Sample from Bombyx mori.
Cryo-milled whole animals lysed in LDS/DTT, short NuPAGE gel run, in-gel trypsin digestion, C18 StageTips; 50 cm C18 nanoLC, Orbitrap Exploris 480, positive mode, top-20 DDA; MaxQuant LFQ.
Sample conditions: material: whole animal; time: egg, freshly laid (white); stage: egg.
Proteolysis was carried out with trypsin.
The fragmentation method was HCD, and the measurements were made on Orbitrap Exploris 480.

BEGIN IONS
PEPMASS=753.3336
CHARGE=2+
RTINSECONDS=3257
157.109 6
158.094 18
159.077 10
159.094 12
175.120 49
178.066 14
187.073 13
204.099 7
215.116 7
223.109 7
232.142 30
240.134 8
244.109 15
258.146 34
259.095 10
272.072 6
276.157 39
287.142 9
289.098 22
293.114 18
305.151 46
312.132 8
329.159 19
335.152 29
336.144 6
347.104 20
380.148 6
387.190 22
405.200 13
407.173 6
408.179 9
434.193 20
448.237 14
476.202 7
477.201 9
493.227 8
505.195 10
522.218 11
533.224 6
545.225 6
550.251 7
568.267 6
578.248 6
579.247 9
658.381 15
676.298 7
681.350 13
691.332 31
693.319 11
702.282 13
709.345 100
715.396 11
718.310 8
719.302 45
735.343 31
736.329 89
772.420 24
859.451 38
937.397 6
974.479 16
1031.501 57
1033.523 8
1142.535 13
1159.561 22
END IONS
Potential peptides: {"DAC[+57.0215]QGDSGGPLLC[+57.0215]R": "very strong, 99%"}
PTMs: carbamidomethylation on C3 and carbamidomethylation on C13
Formula: C58H96N20O23S2
Monoisotopic mass: 1504.6399 Da
Share of listed intensity explained: 30%
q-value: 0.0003
Neutral mass: 1504.653 Da
Residues whose order the peaks leave open: D1-A2, P10-L11
Peak annotations:
ion	m/z
y1-18	157.109
y1-17	158.094
a2	159.077
y1	175.120
b2	187.073
y2	335.152
b3	347.104
y3	448.237
y5	658.381
y6	715.396
y7	772.420
y8	859.451
y9	974.479
y10	1031.501
y11-17	1142.535
y11	1159.561